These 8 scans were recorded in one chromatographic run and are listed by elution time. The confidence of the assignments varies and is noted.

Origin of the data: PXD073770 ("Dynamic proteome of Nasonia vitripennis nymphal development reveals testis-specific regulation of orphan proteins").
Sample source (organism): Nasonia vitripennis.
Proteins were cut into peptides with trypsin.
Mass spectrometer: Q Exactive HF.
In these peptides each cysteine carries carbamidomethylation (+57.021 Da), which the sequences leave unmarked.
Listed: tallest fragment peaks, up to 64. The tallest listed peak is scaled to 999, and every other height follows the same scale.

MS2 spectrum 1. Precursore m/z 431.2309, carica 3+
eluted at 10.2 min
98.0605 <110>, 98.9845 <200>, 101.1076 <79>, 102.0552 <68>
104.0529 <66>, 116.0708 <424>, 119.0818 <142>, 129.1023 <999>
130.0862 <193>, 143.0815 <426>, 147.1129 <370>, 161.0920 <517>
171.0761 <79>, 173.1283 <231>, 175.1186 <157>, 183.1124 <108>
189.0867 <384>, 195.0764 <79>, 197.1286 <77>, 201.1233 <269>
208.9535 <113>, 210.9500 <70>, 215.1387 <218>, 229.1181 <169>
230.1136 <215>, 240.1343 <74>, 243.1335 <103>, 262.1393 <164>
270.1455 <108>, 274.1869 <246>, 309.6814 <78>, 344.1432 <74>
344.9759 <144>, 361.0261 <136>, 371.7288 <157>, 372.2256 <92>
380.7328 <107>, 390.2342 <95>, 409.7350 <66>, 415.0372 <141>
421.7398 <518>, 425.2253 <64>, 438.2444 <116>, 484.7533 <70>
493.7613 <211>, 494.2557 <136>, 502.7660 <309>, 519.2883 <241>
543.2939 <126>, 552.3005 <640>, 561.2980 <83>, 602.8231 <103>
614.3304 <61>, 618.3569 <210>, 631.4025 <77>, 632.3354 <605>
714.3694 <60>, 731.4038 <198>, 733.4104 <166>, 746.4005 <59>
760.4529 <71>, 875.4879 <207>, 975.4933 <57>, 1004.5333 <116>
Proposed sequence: STVEDEKIKDK (tentative); STVEDEKLKDK (tentative)
I/L variants: identical fragment masses.
Matched peaks, taking the likeliest candidate: 147.1129 is y1; 262.1393 is y2; 390.2342 is y3; 760.4529 is y6; 380.7328 is y6²⁺; 875.4879 is y7; 438.2444 is y7²⁺; 1004.5333 is y8; 502.7660 is y8²⁺; 552.3005 is y9²⁺; 602.8231 is y10²⁺; 189.0867 is b2; 129.1023 is y1-H2O; 130.0862 is y1-NH3; 372.2256 is y3-H2O; 371.7288 is y6-H2O²⁺; 493.7613 is y8-H2O²⁺; 494.2557 is y8-NH3²⁺; 543.2939 is y9-H2O²⁺; 171.0761 is b2-H2O; 270.1455 is b3-H2O; 161.0920 is a2; 425.2253 is precursor-H2O³⁺; 344.1432 is internal-VED; 101.1076 is Imm-K; 102.0552 is Imm-E

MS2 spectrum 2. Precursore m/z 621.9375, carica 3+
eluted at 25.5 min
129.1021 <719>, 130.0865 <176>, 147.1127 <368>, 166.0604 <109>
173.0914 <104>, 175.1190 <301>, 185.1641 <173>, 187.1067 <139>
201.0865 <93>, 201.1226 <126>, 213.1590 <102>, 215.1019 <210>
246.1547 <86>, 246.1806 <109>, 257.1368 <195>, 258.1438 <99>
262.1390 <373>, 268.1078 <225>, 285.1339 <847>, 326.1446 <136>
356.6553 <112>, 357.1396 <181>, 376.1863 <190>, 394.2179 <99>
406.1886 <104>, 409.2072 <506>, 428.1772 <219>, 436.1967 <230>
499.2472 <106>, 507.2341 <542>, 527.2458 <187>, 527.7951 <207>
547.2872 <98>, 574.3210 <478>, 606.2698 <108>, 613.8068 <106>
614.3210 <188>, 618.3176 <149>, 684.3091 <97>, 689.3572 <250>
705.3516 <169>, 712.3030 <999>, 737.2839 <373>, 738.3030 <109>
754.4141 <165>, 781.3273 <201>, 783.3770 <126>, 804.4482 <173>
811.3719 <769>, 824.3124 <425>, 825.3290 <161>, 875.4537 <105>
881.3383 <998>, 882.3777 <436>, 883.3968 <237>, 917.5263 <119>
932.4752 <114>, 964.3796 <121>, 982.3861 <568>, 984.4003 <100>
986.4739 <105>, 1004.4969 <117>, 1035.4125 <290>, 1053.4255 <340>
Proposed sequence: FHPSGDAVATGSDDATCR (firm)
Matched peaks: 175.1190 is y1; 436.1967 is y3; 507.2341 is y4; 737.2839 is y6; 824.3124 is y7; 881.3383 is y8; 982.3861 is y9; 1053.4255 is y10; 285.1339 is b2; 712.3030 is b7; 356.6553 is b7²⁺; 811.3719 is b8; 406.1886 is b8²⁺; 964.3796 is y9-H2O; 1035.4125 is y10-H2O; 781.3273 is y16-H2O²⁺; 257.1368 is a2; 684.3091 is a7; 783.3770 is a8; 173.0914 is internal-AT; 357.1396 is internal-PSGD; 428.1772 is internal-PSGDA; 527.2458 is internal-PSGDAV

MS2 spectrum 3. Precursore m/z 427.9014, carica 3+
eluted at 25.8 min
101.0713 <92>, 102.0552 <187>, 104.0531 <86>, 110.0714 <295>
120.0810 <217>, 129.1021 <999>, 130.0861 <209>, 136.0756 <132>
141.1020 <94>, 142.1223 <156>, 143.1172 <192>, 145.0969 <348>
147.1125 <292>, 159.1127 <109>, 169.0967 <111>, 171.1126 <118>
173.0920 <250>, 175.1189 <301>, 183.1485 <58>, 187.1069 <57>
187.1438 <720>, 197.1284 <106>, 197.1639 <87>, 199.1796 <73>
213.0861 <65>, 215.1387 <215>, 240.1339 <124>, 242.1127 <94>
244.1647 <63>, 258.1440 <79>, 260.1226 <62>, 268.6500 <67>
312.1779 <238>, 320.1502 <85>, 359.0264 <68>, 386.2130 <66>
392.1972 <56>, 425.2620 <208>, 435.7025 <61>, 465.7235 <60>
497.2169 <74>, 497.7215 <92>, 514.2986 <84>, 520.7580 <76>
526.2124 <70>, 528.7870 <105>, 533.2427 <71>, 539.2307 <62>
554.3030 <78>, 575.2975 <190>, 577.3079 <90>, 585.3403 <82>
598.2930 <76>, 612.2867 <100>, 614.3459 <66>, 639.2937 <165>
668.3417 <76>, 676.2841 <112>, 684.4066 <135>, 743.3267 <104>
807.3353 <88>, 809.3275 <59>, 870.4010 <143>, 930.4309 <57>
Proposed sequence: KLGLSDNELHR (firm)
Matched peaks: 175.1189 is y1; 312.1779 is y2; 425.2620 is y3; 554.3030 is y4; 668.3417 is y5; 392.1972 is y6²⁺; 870.4010 is y7; 435.7025 is y7²⁺; 520.7580 is y9²⁺; 577.3079 is y10²⁺; 614.3459 is b6; 268.6500 is y4-H2O²⁺; 141.1020 is b3-H2O²⁺; 240.1339 is internal-GLS-H2O; 258.1440 is internal-GLS; 102.0552 is Imm-E; 110.0714 is Imm-H

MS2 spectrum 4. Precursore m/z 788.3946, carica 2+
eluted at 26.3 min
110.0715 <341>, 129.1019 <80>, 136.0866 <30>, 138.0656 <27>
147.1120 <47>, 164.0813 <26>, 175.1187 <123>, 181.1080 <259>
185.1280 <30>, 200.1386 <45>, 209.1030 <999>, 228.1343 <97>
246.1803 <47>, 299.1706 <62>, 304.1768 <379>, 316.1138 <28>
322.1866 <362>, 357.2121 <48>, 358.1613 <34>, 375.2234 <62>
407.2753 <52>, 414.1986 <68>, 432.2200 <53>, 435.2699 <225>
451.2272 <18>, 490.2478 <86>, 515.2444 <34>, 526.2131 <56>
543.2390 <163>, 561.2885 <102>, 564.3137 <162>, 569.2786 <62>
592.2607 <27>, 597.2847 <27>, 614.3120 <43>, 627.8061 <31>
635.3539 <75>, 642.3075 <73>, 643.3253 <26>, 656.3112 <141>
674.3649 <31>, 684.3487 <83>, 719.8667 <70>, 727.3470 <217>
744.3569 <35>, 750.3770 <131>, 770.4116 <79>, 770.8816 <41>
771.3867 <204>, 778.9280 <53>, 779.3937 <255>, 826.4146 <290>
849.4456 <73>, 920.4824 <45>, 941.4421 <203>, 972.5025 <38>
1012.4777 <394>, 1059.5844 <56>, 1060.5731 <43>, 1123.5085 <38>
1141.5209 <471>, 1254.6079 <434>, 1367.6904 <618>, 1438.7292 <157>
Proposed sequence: HALLEADVASHQER (firm)
Matched peaks: 175.1187 is y1; 432.2200 is y3; 569.2786 is y4; 656.3112 is y5; 727.3470 is y6; 826.4146 is y7; 941.4421 is y8; 1012.4777 is y9; 1141.5209 is y10; 1254.6079 is y11; 627.8061 is y11²⁺; 1367.6904 is y12; 684.3487 is y12²⁺; 1438.7292 is y13; 719.8667 is y13²⁺; 209.1030 is b2; 322.1866 is b3; 435.2699 is b4; 564.3137 is b5; 635.3539 is b6; 750.3770 is b7; 849.4456 is b8; 920.4824 is b9; 1123.5085 is y10-H2O; 304.1768 is b3-H2O; 181.1080 is a2; 407.2753 is a4; 779.3937 is precursor-H2O²⁺; 185.1280 is internal-AL; 316.1138 is internal-EAD; 110.0715 is Imm-H

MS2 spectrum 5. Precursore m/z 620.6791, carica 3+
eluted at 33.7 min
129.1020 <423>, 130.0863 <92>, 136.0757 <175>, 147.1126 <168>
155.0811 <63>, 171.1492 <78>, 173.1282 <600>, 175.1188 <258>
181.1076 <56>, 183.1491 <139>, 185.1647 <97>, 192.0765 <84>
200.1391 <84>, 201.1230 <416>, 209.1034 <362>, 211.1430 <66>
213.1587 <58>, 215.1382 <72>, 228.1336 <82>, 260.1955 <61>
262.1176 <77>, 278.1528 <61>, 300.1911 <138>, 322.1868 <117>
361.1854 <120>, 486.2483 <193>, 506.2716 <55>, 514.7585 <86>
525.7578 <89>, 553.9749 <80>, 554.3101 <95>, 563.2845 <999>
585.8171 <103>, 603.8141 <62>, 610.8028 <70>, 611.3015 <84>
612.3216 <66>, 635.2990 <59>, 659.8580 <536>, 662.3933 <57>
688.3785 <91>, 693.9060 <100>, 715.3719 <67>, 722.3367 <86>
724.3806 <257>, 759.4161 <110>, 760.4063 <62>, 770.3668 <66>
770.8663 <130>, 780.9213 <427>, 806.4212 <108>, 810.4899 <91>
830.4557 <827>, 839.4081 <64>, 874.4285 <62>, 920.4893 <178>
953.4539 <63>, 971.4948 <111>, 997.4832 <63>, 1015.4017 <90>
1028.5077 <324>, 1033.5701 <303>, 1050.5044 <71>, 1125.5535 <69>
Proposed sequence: TVVIEPHRHEGVFIAR (good)
Matched peaks: 175.1188 is y1; 662.3933 is y6; 659.8580 is y11²⁺; 724.3806 is y12²⁺; 780.9213 is y13²⁺; 830.4557 is y14²⁺; 553.9749 is y14³⁺; 201.1230 is b2; 300.1911 is b3; 715.3719 is y12-H2O²⁺; 173.1282 is a2; 554.3101 is y14³⁺ M+1

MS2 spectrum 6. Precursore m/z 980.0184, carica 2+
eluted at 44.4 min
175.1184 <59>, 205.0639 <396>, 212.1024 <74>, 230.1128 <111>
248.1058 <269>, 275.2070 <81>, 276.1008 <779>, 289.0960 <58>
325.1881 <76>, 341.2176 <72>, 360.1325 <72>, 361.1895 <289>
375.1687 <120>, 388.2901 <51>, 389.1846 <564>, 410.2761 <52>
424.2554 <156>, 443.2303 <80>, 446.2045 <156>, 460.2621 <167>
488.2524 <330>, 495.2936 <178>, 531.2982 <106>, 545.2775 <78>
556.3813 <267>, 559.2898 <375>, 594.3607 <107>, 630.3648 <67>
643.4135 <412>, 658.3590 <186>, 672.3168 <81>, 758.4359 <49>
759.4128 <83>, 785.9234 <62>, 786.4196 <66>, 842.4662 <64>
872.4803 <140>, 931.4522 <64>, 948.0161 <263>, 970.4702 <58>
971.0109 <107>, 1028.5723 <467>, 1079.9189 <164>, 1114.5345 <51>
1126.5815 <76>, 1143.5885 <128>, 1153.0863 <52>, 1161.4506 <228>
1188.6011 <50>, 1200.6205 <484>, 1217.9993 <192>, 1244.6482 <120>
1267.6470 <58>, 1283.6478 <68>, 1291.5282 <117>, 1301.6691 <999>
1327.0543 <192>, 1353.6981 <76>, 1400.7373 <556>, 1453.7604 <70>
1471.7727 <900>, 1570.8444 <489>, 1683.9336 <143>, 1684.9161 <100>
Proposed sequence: M(ox)GAIVAVTGDGVNDSPALKK (firm)
Matched peaks: 275.2070 is y2; 388.2901 is y3; 556.3813 is y5; 643.4135 is y6; 758.4359 is y7; 872.4803 is y8; 1028.5723 is y10; 1143.5885 is y11; 1200.6205 is y12; 1301.6691 is y13; 1400.7373 is y14; 1471.7727 is y15; 1570.8444 is y16; 785.9234 is y16²⁺; 1683.9336 is y17; 842.4662 is y17²⁺; 205.0639 is b2; 276.1008 is b3; 389.1846 is b4; 488.2524 is b5; 559.2898 is b6; 658.3590 is b7; 759.4128 is b8; 931.4522 is b10; 1126.5815 is y11-NH3; 1283.6478 is y13-H2O; 1453.7604 is y15-H2O; 212.1024 is b3-CH4SO; 325.1881 is b4-CH4SO; 424.2554 is b5-CH4SO; 495.2936 is b6-CH4SO; 594.3607 is b7-CH4SO; 970.4702 is b11-H2O; 248.1058 is a3; 361.1895 is a4; 531.2982 is a6; 630.3648 is a7; 948.0161 is precursor-CH4SO²⁺; 971.0109 is precursor-H2O²⁺; 341.2176 is internal-GAIV; 410.2761 is internal-PALK; 786.4196 is y16²⁺ M+1

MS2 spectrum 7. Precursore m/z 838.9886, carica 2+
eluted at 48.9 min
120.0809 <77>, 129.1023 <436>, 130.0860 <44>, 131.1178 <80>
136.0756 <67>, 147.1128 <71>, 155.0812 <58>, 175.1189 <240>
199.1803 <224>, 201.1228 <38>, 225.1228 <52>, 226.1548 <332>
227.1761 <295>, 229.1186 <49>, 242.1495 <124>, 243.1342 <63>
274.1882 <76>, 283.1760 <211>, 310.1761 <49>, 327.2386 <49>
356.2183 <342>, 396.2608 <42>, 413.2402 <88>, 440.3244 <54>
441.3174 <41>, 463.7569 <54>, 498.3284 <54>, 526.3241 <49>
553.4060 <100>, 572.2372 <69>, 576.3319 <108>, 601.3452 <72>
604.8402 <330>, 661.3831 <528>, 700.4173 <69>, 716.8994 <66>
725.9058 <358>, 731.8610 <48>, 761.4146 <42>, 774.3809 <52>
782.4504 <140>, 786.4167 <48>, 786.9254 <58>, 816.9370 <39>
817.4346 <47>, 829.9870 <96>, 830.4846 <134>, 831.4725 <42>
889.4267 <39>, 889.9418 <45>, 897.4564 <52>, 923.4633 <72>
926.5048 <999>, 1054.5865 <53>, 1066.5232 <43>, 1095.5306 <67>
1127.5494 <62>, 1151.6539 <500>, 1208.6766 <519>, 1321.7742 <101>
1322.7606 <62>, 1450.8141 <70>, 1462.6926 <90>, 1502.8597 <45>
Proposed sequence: LLELGPKPEVAQQVR (firm)
Matched peaks: 175.1189 is y1; 274.1882 is y2; 601.3452 is y5; 700.4173 is y6; 926.5048 is y8; 463.7569 is y8²⁺; 1151.6539 is y10; 576.3319 is y10²⁺; 1208.6766 is y11; 604.8402 is y11²⁺; 1321.7742 is y12; 661.3831 is y12²⁺; 1450.8141 is y13; 725.9058 is y13²⁺; 782.4504 is y14²⁺; 227.1761 is b2; 356.2183 is b3; 526.3241 is b5; 1502.8597 is b14; 716.8994 is y13-H2O²⁺; 199.1803 is a2; 498.3284 is a5; 829.9870 is precursor-H2O²⁺; 830.4846 is precursor-NH3²⁺; 155.0812 is internal-GP; 201.1228 is internal-EV-CO; 225.1228 is internal-LE-H2O; 226.1548 is internal-PK; 229.1186 is internal-EV; 243.1342 is internal-LE; 283.1760 is internal-GPK; 396.2608 is internal-LGPK; 413.2402 is internal-LELG

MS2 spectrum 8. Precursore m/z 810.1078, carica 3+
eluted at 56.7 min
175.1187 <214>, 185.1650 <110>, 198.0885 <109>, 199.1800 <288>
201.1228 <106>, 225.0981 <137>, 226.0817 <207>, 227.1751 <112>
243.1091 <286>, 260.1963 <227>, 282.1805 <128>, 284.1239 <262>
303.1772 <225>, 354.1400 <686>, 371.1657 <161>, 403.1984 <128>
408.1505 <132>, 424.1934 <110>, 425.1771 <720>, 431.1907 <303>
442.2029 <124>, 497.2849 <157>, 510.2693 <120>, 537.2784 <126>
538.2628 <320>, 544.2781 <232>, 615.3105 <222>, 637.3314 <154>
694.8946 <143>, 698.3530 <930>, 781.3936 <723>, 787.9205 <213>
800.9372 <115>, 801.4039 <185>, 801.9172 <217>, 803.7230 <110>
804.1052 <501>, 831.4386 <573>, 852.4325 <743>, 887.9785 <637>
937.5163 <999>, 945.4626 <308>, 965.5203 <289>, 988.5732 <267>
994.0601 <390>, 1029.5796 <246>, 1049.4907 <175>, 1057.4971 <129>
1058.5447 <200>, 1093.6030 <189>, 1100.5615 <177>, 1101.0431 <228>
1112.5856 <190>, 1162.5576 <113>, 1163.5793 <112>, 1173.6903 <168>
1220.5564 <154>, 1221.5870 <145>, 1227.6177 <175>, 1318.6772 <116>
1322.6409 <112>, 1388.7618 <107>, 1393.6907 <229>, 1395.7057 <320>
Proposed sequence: QNQAIVISGESGAGKTESANLLLK (good)
Matched peaks: 260.1963 is y2; 988.5732 is y9; 1173.6903 is y11; 1388.7618 is y14; 694.8946 is y14²⁺; 787.9205 is y16²⁺; 831.4386 is y17²⁺; 887.9785 is y18²⁺; 937.5163 is y19²⁺; 994.0601 is y20²⁺; 1029.5796 is y21²⁺; 1093.6030 is y22²⁺; 243.1091 is b2; 371.1657 is b3; 442.2029 is b4; 225.0981 is b2-H2O; 226.0817 is b2-NH3; 354.1400 is b3-NH3; 424.1934 is b4-H2O; 425.1771 is b4-NH3; 537.2784 is b5-H2O; 538.2628 is b5-NH3; 637.3314 is b6-NH3; 804.1052 is precursor-H2O³⁺; 199.1800 is internal-LL-CO; 201.1228 is internal-IS; 227.1751 is internal-LL